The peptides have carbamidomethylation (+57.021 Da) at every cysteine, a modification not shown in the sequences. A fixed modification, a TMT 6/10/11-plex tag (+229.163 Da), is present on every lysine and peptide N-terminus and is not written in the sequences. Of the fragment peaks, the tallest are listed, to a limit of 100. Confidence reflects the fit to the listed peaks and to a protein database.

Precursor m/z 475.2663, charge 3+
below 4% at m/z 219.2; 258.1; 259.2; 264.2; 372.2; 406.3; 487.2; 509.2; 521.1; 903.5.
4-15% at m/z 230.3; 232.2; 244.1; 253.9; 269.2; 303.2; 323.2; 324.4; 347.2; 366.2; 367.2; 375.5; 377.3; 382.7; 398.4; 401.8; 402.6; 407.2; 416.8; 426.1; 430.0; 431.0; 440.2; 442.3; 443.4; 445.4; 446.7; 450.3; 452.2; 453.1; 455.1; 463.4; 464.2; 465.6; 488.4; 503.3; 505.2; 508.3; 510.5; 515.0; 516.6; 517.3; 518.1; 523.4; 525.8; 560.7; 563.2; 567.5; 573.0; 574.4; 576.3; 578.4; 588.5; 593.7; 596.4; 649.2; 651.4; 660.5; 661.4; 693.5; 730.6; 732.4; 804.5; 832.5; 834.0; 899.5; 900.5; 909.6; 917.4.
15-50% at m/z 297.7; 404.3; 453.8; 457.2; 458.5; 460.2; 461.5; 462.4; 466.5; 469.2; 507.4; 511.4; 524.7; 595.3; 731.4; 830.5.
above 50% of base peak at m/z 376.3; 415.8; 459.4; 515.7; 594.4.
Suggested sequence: SDLDAVSMK (near certain, 99%)
Mods: only the fixed ones
Formula: C55[13C]8H108N12[15N]2O20S
Cleavages seen: 6 of 8
From protein: Microtubule-actin cross-linking factor 1, isoforms 1/2/3/4/5 (MACF1, Q9UPN3)
Organism: Homo sapiens
Order not shown by the fragments: S1-L3
Identified fragments: y3^2+ (297.7), y1 (376.3), y1 isotope (377.3), y5^2+ (382.7), a2 (404.3), b6^2+ (415.8), y6^2+ (440.2), b7-H2O^2+ (450.3), b7^2+ (459.4), y2 (507.4), y2 isotope (508.3), b8-H2O^2+ (515.7), a3 (517.3), b8^2+ (524.7), y3-H2O (576.3), y3 (594.4), y3 isotope (595.3), b4 (660.5), y4 (693.5), b5 (731.4), b5 isotope (732.4), b6 (830.5), b7-H2O (899.5), b7-H2O isotope (900.5), b7 (917.4)

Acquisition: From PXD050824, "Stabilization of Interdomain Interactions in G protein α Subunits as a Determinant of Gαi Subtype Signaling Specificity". Organism of origin: Homo sapiens. Digestion enzyme: trypsin. Fragment spectra were generated by CID and measured on Orbitrap Fusion. Low-resolution MS/MS; allow 0.5 m/z on fragment masses.